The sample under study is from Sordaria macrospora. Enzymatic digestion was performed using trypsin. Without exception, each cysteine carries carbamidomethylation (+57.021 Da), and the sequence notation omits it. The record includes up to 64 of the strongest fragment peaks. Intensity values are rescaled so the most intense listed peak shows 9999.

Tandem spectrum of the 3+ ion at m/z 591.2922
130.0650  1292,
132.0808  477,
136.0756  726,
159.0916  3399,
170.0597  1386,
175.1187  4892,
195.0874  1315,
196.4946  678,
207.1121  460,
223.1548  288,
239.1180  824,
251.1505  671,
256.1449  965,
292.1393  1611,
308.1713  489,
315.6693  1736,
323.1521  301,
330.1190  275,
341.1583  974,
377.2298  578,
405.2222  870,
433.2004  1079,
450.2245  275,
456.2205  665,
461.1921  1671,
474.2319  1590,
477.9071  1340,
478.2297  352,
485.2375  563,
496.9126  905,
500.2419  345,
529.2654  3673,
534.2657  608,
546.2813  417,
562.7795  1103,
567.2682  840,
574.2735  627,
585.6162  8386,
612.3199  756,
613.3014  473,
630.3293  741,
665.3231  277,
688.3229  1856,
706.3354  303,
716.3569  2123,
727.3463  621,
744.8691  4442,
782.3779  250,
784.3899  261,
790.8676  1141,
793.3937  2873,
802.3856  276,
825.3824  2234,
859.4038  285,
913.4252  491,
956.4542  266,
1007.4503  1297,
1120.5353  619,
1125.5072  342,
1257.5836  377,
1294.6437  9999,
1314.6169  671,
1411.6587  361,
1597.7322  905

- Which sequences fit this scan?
  WPGHLGGPQPDRPSDR (99%)

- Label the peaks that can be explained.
  - y1, 175.1187
- y4, 474.2319
- y5, 630.3293
- y5++, 315.6693
- y9++, 534.2657
- y10++, 562.7795
- y12, 1294.6437
- y13++, 716.3569
- y13+++, 477.9071
- y14++, 744.8691
- y14+++, 496.9126
- y15++, 793.3937
- y15+++, 529.2654
- b3, 341.1583
- b8, 802.3856
- b15, 1597.7322
- y4-H2O, 456.2205
- y5-H2O, 612.3199
- y5-NH3, 613.3014
- y6-H2O, 727.3463
- y7-NH3, 825.3824
- b3-H2O, 323.1521
- b8-H2O, 784.3899
- b9-NH3, 913.4252
- b11-NH3, 1125.5072
- b15-NH3++, 790.8676
- a2, 256.1449
- precursor-NH3+++, 585.6162
- internal-GH, 195.0874
- internal-HL-CO, 223.1548
- internal-HL, 251.1505
- internal-PGH, 292.1393
- internal-GHL, 308.1713
- internal-PGHL, 405.2222
- imm. W, 159.0916